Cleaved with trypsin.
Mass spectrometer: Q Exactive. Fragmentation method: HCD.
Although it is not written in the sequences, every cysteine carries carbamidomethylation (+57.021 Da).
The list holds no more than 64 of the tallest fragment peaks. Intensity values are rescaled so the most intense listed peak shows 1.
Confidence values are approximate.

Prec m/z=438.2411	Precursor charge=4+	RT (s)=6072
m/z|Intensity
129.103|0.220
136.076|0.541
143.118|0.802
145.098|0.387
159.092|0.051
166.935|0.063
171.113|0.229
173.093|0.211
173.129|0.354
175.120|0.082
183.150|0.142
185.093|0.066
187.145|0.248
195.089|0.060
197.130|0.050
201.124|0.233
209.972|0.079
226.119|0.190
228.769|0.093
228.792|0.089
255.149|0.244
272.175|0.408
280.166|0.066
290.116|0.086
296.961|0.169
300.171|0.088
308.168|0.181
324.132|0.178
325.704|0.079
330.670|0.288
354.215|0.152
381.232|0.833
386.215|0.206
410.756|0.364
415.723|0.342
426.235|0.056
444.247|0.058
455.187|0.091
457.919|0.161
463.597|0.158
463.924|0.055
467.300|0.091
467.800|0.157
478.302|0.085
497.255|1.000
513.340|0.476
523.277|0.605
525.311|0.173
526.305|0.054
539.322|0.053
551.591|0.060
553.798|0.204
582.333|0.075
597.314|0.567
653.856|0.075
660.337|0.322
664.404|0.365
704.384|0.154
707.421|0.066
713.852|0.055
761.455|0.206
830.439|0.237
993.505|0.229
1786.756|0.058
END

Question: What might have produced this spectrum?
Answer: GITATISIYGLHHNPR (confidence 0.99)

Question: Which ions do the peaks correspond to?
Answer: 175.12 y1, 272.18 y2, 386.22 y3, 523.28 y4, 660.34 y5, 330.67 y5++, 830.44 y7, 415.72 y7++, 993.51 y8, 497.26 y8++, 553.80 y9++, 597.31 y10++, 653.86 y11++, 704.38 y12++, 171.11 b2, 444.25 b5, 255.15 y2-NH3, 426.24 b5-H2O, 539.32 b6-H2O, 143.12 a2, 145.10 TA-CO internal, 173.09 TA internal, 173.13 IS-CO internal, 201.12 IS internal, 136.08 imm Y

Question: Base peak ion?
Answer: Identity of m/z 497.255: y8++ - the last 8 residues (YGLHHNPR), charge 2+.

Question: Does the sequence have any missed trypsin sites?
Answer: No missed sites.

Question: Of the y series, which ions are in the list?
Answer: y1, y2, y3, y4, y5, y7, y8, y9, y10, y11 and y12.

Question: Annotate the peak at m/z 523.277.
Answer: The annotation at m/z 523.277 is y4, which stands for the last 4 residues (HNPR), charge 1+.